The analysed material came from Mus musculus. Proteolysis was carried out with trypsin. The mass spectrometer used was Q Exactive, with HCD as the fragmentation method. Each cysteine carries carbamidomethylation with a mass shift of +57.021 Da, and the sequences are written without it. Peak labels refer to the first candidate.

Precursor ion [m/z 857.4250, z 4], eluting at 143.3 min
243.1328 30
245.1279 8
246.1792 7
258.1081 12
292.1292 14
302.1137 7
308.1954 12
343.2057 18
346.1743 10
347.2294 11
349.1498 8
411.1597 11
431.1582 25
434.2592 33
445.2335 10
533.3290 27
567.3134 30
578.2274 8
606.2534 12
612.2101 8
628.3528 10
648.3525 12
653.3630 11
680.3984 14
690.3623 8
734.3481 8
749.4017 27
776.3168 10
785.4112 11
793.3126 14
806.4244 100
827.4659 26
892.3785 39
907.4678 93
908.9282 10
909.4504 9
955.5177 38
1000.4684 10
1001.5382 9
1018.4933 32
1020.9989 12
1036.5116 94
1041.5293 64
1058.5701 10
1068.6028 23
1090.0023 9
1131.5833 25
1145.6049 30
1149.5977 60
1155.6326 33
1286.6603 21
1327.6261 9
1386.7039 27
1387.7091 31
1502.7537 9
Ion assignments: 806.4244 [y8] | 1036.5116 [y10] | 907.4678 [y9] | 1041.5293 [b9] | 1149.5977 [y11] | 434.2592 [y4] | 1018.4933 [y10-H2O] | 1387.7091 [b12 M+1] | 243.1328 [LE internal] | 749.4017 [y7] | 1386.7039 [b12] | 533.3290 [y5] | 1131.5833 [y11-H2O] | 431.1582 [PGM[+15.9949]E internal] | 292.1292 [QY internal] | 606.2534 [b5] | 648.3525 [y6] | 258.1081 [QE internal] | 1020.9989 [y20++] | 308.1954 [PPL internal] | 347.2294 [y3] | 653.3630 [PPLPFT internal] | 908.9282 [b16++] | 346.1743 [PFT internal] | 445.2335 [y9-H2O++] | 1090.0023 [b20++] | 349.1498 [b3] | 578.2274 [PGM[+15.9949]EF internal] | 734.3481 [b6] | 245.1279 [PF internal] | 302.1137 [PGM[+15.9949] internal] | 246.1792 [y2]
Top hit: GQYQEKPPLPFTPGM[+15.9949]EFSGAVLETGTDVSTVK (prob. 0.99)
PTMs: oxidation on M15
Calculated monoisotopic mass: 3425.6701 Da
Precursor mass error: +0.2 ppm
Share of listed intensity explained: 68%
Bonds covered: 17 of 31
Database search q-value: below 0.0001
Protein's organism: Mus musculus
Precursor neutral mass: 3425.671 Da
Residues whose order the peaks leave open: G1-Y3, Q4-E5, P7-L9, P10-T12, P13-E16, F17-A20, V31-K32